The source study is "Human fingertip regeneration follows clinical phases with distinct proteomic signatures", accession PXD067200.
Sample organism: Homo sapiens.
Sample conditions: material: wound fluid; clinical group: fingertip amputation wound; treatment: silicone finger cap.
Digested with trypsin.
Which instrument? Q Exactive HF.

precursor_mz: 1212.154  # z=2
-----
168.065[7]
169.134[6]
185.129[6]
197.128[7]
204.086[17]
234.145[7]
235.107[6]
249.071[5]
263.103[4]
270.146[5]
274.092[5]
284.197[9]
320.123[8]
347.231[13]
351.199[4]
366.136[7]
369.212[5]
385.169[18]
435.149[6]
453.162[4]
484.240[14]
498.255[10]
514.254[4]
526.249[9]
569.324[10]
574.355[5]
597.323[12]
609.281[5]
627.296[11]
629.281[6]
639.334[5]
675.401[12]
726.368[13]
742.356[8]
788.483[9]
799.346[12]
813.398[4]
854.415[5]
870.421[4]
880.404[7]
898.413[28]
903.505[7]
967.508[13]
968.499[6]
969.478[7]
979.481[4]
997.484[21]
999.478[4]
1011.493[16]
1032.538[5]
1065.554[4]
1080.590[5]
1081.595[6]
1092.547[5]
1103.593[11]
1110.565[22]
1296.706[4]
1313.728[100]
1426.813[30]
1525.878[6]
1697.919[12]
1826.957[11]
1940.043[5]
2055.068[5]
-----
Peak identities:
234.145: y2 +SK
347.231: y3 +L
574.355: y5 +NI
675.401: y6 +T
788.483: y7 +I
903.505: y8 +D
1103.593: y10 +AE
1313.728: y12 +PL
1426.813: y13 +L
1525.878: y14 +V
1697.919: y15 +D(+57.02)
1826.957: y16 +E
1940.043: y17 +L
2055.068: y18 +D
197.128: b2 +VP
369.212: b4 +TA
484.240: b5 +D
597.323: b6 +L
726.368: b7 +E
898.413: b8 +D(+57.02)
997.484: b9 +V
1110.565: b10 +L
1296.706: y12-NH3
351.199: b4-H2O
880.404: b8-H2O
979.481: b9-H2O
1092.547: b10-H2O
169.134: a2
569.324: a6
870.421: a8
185.129: LA internal
270.146: PTA internal
385.169: PTAD internal
498.255: PTADL internal
526.249: PLAED internal
627.296: PTADLE internal
639.334: PLAEDI internal
Putative peptide: VPTADLED(+57.02)VLPLAEDITNILSK
Confidence: 90%
Calculated mass: 2422.2843 Da
Explained intensity: 71%
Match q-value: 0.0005
Species: Homo sapiens
Measured neutral mass: 2422.293 Da
Stretches of unproven order: V1-P2, T3-A4, P11-L12, A13-E14, N18-I19, S21-K22